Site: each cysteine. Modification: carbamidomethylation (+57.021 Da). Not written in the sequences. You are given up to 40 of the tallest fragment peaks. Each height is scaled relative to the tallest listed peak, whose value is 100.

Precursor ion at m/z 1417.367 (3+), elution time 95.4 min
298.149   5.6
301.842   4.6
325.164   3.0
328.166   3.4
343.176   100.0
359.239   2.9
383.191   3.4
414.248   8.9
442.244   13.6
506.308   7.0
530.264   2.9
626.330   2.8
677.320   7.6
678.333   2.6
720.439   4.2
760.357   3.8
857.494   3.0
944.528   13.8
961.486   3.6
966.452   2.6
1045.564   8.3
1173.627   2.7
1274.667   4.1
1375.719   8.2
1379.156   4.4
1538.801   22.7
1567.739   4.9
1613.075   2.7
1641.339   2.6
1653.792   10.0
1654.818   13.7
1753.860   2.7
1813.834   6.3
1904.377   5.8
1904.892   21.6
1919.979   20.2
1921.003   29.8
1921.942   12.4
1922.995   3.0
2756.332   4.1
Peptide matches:
#1 GVWVPSPTFFTTSSPSTFSSTQPAVDYTTQTSHTLFLAR 90%
Chemical formula: C194H285N47O61
Share of listed intensity explained: 70%
Bonds covered: 16 of 38
Precursor neutral mass: 4249.079 Da
Peak annotations: 325.16 [b3-H2O], 343.18 [b3], 359.24 [y3], 383.19 [internal PSPT], 414.25 [a4], 442.24 [b4], 506.31 [y4], 626.33 [b6], 720.44 [y6], 857.49 [y7], 944.53 [y8], 1045.56 [y9], 1173.63 [y10], 1274.67 [y11], 1375.72 [y12], 1538.80 [y13], 1653.79 [y14], 1904.89 [y35²⁺], 1921.00 [y17], 2756.33 [y25]

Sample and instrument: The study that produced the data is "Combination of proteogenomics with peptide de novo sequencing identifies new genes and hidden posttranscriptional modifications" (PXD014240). This sample is of Sordaria macrospora origin. Experimental condition: strain: R19027 (wild type); genotype: wild type; genome: PRJNA391581; material: mycelium; time: 7 days; medium: BMM liquid medium; method: trypsin digestion, pH 8. The proteins had been digested by trypsin.